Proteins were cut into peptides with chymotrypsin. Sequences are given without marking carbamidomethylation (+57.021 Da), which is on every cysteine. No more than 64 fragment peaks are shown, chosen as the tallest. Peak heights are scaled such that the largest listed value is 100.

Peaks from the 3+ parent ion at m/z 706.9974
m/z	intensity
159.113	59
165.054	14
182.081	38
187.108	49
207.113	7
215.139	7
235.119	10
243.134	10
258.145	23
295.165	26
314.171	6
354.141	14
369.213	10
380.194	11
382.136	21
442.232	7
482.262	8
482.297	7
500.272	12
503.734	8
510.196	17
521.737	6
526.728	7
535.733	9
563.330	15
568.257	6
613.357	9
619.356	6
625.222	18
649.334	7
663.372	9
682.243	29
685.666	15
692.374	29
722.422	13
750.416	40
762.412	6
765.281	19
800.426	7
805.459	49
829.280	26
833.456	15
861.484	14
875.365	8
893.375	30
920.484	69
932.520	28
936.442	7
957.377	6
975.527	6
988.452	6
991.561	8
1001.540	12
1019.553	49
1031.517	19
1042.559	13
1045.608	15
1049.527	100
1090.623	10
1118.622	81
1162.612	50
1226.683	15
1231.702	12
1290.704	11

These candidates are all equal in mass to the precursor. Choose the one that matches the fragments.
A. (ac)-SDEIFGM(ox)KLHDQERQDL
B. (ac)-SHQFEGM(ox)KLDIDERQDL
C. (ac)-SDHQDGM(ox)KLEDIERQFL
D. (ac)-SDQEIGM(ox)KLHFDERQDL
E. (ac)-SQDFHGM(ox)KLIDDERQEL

C, that is, (ac)-SDHQDGM(ox)KLEDIERQFL.

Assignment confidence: almost certain
Explained peaks:
354.141 a3
382.136 b3
510.196 b4
526.728 b9-18^2
535.733 b9^2
563.330 y4
625.222 b5
682.243 b6
685.666 precursor-64^3
692.374 y5
765.281 b7-64
805.459 y6
829.280 b7
893.375 b8-64
920.484 y7
957.377 b8
1031.517 y8-18
1049.527 y8
1162.612 y9
1290.704 y10